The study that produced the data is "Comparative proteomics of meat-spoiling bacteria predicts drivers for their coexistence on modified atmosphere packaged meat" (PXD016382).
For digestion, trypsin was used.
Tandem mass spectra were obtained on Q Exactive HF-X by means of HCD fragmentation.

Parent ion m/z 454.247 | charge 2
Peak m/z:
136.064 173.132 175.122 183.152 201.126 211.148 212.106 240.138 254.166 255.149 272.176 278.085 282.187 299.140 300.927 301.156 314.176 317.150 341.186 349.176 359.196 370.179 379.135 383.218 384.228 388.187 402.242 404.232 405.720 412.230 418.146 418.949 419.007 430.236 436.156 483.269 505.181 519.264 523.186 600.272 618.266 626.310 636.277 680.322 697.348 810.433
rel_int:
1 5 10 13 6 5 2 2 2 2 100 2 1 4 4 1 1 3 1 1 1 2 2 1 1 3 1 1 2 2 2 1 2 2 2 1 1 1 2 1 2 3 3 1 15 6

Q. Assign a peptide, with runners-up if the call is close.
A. PLANEHAR
Reliability: very strong, 99%

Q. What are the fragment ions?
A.
* 175.12 = y(1)
* 183.15 = a(2)
* 211.15 = b(2)
* 282.19 = b(3)
* 349.18 = y(6)(2+)
* 383.22 = y(3)
* 405.72 = y(7)(2+)
* 626.31 = y(5)
* 680.32 = y(6)-NH3
* 697.35 = y(6)
* 810.43 = y(7)

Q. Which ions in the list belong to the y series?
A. y1, y3, y5, y6 and y7.

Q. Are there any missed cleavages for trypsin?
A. Missed sites: 0.